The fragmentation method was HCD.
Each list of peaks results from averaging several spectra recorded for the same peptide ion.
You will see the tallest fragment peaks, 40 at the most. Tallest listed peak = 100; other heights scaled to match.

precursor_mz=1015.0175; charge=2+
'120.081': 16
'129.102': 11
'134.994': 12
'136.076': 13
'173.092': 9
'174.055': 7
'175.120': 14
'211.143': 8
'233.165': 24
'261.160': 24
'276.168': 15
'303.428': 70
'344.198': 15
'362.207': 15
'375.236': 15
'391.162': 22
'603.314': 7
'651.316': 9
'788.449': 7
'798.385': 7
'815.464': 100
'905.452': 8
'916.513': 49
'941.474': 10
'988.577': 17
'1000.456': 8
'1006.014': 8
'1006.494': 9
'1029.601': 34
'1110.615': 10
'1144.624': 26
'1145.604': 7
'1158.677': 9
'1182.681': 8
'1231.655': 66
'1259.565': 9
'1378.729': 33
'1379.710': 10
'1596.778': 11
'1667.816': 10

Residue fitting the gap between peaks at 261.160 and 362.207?
Delta = 101.047; match: threonine (T) (residue mass 101.048).

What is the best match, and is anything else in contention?
LFTAW(diox)FSDLTPETLVTR
Confidence: very high, 99%

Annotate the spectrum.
[(815.464, "y7"), (1231.655, "y11"), (916.513, "y8"), (1029.601, "y9"), (1378.729, "y12"), (1144.624, "y10"), (233.165, "a2"), (261.160, "b2"), (391.162, "int TAW(diox)"), (120.081, "imm. F"), (344.198, "b3-H2O"), (375.236, "y3"), (276.168, "y2"), (362.207, "b3"), (175.120, "y1"), (1379.710, "y12 iso1"), (173.092, "int TA"), (651.316, "b5"), (1006.014, "precursor-H2O++"), (798.385, "b6")]